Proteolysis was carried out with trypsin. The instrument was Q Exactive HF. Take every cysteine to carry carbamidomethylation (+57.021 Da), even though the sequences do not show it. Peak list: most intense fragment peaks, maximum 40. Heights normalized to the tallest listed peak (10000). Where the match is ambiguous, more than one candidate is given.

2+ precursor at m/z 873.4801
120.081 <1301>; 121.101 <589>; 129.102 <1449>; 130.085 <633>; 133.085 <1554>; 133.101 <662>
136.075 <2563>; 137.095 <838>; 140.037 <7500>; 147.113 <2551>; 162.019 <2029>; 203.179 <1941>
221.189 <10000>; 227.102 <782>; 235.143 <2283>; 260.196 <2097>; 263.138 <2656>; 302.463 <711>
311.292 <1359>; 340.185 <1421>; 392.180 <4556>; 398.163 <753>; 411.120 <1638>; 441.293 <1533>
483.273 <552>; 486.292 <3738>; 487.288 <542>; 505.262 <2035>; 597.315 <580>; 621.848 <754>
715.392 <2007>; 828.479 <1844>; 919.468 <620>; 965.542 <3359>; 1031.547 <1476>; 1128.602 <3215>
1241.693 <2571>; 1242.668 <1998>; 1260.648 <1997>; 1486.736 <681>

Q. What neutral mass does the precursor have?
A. Using (m/z − 1.00728) × 2, the mass is 1744.946 Da.

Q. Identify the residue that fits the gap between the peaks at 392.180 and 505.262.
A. A difference of 113.082 is observed; it matches leucine or isoleucine (L/I), residue mass 113.084.

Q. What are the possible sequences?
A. VYEILYHLTQPEIK (0.99)

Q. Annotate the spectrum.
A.
mz,ion
129.102,y1-H2O
130.085,y1-NH3
136.075,immonium Y
147.113,y1
227.102,int PE
235.143,a2
260.196,y2
263.138,b2
340.185,int PEI
392.180,b3
483.273,y8++
486.292,y4
505.262,b4
597.315,y5-NH3
715.392,y6
828.479,y7
965.542,y8
1031.547,b8
1128.602,y9
1241.693,y10
1242.668,b10-H2O
1260.648,b10
1486.736,b12

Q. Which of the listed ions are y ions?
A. y1, y2, y4, y6, y7, y8, y9 and y10.

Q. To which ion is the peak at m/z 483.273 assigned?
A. m/z: 483.273 | Ion: y8++ | Description: the last 8 residues (HLTQPEIK), charge 2+